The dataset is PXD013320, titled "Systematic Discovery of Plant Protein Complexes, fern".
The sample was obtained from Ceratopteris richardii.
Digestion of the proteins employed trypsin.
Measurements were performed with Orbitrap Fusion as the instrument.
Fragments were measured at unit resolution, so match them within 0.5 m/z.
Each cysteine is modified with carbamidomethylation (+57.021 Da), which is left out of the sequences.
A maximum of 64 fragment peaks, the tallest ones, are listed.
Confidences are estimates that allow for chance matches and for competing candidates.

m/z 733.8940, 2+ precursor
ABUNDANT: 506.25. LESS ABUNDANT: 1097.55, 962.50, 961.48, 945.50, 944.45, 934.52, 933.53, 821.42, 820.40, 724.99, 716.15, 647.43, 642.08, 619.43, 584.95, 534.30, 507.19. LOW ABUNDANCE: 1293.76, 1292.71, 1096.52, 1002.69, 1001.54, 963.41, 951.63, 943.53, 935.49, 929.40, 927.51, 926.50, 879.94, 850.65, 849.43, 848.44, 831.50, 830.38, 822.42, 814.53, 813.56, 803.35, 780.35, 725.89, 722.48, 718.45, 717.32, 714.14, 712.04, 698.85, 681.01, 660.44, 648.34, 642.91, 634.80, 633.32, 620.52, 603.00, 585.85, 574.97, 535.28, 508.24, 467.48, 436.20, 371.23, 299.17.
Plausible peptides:
1. IAWYLSNLPAYR: high
Modifications: none
Monoisotopic mass: 1465.7718 Da
Error: +1.1 ppm
Share of listed intensity explained: 62%
Backbone bonds with an ion: 7 of 11
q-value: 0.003
Precursor neutral mass: 1465.773 Da
Residues the ladder does not order: I1-A2, S6-N7, P9-Y11
Marked peaks:
371.23  b3
467.48  y8^2
506.25  y4
507.19  y4 13C
534.30  b4
619.43  y5
620.52  y5 13C
642.08  y10^2
647.43  b5
724.99  precursor-H2O^2
803.35  y7-NH3
820.40  y7
821.42  y7 13C
830.38  b7-H2O
831.50  b7-NH3
848.44  b7
849.43  b7 13C
933.53  y8
943.53  b8-H2O
944.45  b8-NH3
961.48  b8
962.50  b8 13C
1096.52  y9
1292.71  b11
1293.76  b11 13C